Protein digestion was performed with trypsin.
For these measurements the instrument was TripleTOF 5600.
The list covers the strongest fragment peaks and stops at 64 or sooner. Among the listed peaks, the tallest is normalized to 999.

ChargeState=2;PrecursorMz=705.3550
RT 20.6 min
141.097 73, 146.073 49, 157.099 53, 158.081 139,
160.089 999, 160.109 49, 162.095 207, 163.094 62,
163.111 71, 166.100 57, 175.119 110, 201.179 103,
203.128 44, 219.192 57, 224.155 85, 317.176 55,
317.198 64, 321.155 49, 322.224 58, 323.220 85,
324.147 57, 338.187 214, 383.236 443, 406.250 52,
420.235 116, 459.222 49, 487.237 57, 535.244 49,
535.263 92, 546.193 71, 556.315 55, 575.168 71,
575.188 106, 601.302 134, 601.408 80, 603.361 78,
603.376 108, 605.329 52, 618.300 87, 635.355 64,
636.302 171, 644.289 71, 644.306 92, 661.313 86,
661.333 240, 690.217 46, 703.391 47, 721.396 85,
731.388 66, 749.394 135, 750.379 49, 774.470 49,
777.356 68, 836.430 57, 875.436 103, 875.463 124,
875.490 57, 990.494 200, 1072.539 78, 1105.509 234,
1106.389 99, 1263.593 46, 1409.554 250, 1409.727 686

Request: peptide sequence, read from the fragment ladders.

The precursor has m/z 705.3550 and charge 2+, which gives a neutral mass of 1408.695 Da.

y ladder from the C-terminus, baseline water + proton = 19.018:
y1 175.119: +156.101 = R
y2 338.187: +163.068 = Y
y? 661.333: +323.146 = a gap, perhaps H + W
y? 875.463: +214.130 = a gap, perhaps L/I + T
y? 990.494: +115.031 = D
The last y ion falls 419.21 short of MH+, which corresponds to D with the terminal +304.21

b ladder as read from the N-terminus, with a proton (1.007) as the base:
b1 420.235: +419.228 = D with the terminal +304.21
b2 535.263: +115.028 = D
b3 636.302: +101.039 = T
b4 749.394: +113.092 = L/I
b? 1072.539: +323.145 = a gap, perhaps H + W
Last b ion to MH+ minus water: 319.15 = a gap, perhaps R + Y

The steps fix (+304.21)-DDTL<gap 323.145>YR, where a mass stands for residues that they leave open. Any L could be I.

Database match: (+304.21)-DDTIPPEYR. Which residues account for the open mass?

PPE weighs 323.148, for the gap of 323.145.
Peptide mass: 1408.714 Da (calculated).

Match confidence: probable, 90%
Explained peaks: 175.119 is y1, 321.155 is y2-NH3, 338.187 is y2, 420.235 is b1, 487.237 is y8-NH3^2, 535.263 is b2, 618.300 is b3-H2O, 636.302 is b3, 644.306 is y5-NH3, 661.333 is y5, 721.396 is a4, 731.388 is b4-H2O, 749.394 is b4, 875.463 is y7, 990.494 is y8, 1072.539 is b7